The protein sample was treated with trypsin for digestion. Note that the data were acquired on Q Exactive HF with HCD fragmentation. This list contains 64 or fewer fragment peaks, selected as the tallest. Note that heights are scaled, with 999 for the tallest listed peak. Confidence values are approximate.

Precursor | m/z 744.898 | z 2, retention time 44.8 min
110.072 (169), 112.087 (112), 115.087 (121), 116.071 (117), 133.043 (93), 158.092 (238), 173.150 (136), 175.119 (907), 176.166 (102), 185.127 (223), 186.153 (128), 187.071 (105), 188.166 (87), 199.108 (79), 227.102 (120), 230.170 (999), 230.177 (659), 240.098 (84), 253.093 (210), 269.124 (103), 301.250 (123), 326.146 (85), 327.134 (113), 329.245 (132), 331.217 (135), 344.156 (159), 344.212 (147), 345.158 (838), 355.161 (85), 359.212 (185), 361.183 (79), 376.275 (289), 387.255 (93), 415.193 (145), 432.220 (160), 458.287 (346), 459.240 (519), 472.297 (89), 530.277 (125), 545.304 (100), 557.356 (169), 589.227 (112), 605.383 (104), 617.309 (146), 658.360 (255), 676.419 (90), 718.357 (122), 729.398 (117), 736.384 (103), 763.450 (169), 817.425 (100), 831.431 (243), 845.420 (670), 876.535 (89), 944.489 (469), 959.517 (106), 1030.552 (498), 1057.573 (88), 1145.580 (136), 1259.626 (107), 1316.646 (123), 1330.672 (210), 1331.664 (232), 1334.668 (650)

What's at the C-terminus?
Residue: arginine (R).

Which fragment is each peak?
112.087: immonium R-NH3; 158.092: y1-NH3+; 175.119: y1+; 230.170: whole tag; 344.156: y3-NH3+; 344.212: b1+; 361.183: y3+; 415.193: y4-NH3+; 432.220: y4+; 459.240: b2+; 530.277: b3+; 545.304: y5+; 617.309: b4+; 736.384: p-NH3++; 817.425: a6+; 845.420: b6+; 944.489: b7+; 959.517: y9+; 1030.552: y10+; 1057.573: b8+; 1145.580: y11+

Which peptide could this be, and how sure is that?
{"[+229.1629]-NDASEVVLAGER": "near certain, 99%"}